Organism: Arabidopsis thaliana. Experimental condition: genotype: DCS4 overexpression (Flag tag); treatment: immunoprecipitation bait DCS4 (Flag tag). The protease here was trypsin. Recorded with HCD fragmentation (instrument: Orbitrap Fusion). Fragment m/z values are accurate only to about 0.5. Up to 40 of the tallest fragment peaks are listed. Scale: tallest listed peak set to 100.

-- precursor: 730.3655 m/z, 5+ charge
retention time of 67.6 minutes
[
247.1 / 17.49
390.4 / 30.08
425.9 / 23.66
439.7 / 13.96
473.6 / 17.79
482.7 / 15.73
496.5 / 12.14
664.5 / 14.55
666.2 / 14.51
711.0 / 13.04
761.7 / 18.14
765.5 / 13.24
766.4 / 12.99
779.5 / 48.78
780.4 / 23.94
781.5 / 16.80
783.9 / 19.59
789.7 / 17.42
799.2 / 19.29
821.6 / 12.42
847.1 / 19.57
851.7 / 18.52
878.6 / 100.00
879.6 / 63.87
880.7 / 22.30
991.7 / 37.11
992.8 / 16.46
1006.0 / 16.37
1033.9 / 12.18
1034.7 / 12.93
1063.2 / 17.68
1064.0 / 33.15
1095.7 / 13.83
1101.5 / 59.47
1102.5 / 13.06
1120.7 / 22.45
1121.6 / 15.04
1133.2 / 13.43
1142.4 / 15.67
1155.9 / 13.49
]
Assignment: LGEHNIDVLEGNEQFINAAKIITHPNFNGNTLD (90%)
Mods: none
Monoisotopic mass: 3646.8016 Da
Precursor error: -2.9 ppm
Protein: Trypsin (P00761)
Residues: 58-90
Protein's organism: Sus scrofa
Neutral mass: 3646.791 Da
Peptide ends: one end was not made by the enzyme
Order not fixed by the main ion series: L1-I6, G11-E13, Q14-N26, N28-G29, N30-D33
Marked peaks:
mz,ion
878.6,b8
879.6,b8 iso1
779.5,b7
991.7,b9
390.4,b7^2
780.4,y7
1120.7,b10
1063.2,b29^3
992.8,b9 iso1
1006.0,b27^3
1121.6,b10 iso1
664.5,b6
711.0,b13^2
496.5,b9^2